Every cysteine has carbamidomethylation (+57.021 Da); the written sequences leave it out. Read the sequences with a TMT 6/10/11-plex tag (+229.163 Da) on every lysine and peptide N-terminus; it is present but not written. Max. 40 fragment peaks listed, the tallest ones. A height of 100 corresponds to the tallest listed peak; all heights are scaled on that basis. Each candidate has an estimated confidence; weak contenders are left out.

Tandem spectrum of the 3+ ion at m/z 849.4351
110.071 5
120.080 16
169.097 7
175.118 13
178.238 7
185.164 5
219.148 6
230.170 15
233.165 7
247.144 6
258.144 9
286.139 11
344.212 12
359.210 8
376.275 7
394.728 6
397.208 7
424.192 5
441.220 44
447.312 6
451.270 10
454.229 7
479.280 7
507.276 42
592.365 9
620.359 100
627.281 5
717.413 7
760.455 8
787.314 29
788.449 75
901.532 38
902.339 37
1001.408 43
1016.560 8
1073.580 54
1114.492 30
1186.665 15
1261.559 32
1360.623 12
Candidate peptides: {"NYLPAIN[+0.9840]GIVFLVDCADHER": "weak"}
Precursor neutral mass: 2545.283 Da
Peak annotations: 620.359 b3; 788.449 b5; 1073.580 b8; 441.220 y3; 1001.408 y8; 507.276 b2; 901.532 b6; 902.339 y7; 1261.559 y10; 1114.492 y9; 787.314 y6; 120.080 F immonium; 230.170 tag ion; 1186.665 b9; 175.118 y1; 344.212 b1; 1360.623 y11; 286.139 internal-IN[+0.9840]G; 592.365 a3; 1016.560 b7; 760.455 a5; 397.208 internal-PAIN[+0.9840]; 717.413 b4; 479.280 a2; 169.097 internal-PA; 454.229 internal-PAIN[+0.9840]G; 247.144 internal-VF; 219.148 internal-VF-CO; 627.281 y5; 424.192 y3-NH3; 110.071 H immonium

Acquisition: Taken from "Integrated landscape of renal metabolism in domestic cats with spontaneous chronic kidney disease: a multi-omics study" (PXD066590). The biological material was derived from Felis catus. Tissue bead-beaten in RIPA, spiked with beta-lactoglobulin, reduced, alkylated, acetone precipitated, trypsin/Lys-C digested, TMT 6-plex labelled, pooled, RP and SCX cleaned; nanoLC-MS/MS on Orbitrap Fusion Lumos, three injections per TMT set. Sample details: material: kidney cortex. Digestion of the proteins employed trypsin. Instrument: Orbitrap Fusion Lumos.